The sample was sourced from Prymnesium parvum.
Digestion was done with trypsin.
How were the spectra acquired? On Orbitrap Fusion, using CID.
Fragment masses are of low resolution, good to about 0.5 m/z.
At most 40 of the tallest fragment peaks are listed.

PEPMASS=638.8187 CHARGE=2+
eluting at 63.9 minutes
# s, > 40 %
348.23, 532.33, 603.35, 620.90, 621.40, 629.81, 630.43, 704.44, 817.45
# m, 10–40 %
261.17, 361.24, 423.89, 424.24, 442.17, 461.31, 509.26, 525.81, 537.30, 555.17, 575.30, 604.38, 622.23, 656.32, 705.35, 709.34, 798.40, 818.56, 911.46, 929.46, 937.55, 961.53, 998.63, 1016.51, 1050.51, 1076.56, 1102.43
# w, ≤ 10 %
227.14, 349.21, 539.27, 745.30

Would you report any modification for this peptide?
None to report.

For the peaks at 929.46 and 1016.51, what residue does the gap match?
The gap is 87.05, which matches serine (S), residue mass 87.03.

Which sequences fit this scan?
EADGSLTAALSGGK (0.99)

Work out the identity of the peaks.
y3 at 261.17; y4 at 348.23; y5 at 461.31; y6 at 532.33; y7 at 603.35; y8 at 704.44; y9 at 817.45; y11 at 961.53; y12 at 1076.56; y12++ at 539.27; b8 at 745.30; b10 at 929.46; b11 at 1016.51; b5-H2O at 442.17; b6-H2O at 555.17; b7-H2O at 656.32; b9-H2O at 798.40; b10-H2O at 911.46; precursor-H2O++ at 629.81; y7 isotope at 604.38; y8 isotope at 705.35; y9 isotope at 818.56

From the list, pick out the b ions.
b8, b10 and b11.

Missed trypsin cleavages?
No missed cleavages.